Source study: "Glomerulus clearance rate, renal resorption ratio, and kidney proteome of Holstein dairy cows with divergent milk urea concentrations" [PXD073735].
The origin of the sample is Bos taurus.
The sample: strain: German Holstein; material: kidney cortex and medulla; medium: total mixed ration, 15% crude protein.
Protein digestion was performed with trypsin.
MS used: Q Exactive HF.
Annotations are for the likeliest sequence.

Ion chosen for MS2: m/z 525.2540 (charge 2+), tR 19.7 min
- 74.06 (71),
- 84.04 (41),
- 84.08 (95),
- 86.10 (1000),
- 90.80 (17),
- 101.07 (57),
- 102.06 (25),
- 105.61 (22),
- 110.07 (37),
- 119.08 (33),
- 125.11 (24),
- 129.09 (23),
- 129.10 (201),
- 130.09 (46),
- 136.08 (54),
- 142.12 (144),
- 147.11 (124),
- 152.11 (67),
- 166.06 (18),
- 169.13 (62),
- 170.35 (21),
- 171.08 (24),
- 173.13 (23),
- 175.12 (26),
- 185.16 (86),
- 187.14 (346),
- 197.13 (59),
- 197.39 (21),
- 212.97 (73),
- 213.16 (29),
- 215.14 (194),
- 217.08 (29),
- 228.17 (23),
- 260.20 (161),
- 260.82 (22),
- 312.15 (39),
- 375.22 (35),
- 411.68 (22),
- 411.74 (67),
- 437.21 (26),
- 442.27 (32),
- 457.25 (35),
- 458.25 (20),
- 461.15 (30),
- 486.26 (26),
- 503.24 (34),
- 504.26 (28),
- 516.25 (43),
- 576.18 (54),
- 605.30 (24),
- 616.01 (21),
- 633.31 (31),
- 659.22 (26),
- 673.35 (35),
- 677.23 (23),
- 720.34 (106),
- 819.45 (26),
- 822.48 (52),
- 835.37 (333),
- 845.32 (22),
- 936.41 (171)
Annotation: 147.11 is y1 | 260.20 is y2 | 375.22 is y3 | 504.26 is y4 | 633.31 is y5 | 720.34 is y6 | 835.37 is y7 | 936.41 is y8 | 215.14 is b2 | 129.10 is y1-H2O | 130.09 is y1-NH3 | 486.26 is y4-H2O | 197.13 is b2-H2O | 312.15 is b3-H2O | 187.14 is a2 | 516.25 is p-H2O 2+ | 217.08 is int(TD) | 461.15 is int(DSEE) | 74.06 is immonium T | 84.04 is immonium E-H2O | 84.08 is immonium K-NH3 | 86.10 is immonium L/I | 102.06 is immonium E
Candidates, best first:
1) LTDSEEDIK | 99%
Modified residues: none; Elemental formula: C43H72N10O20; Theoretical neutral mass: 1048.4924 Da; Precursor mass error: +1.0 ppm; Backbone bonds with an ion: 8 of 8; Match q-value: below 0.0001; Protein: Uridine phosphorylase (UPP2, A0AAF6DLQ4); Protein's organism: Bos taurus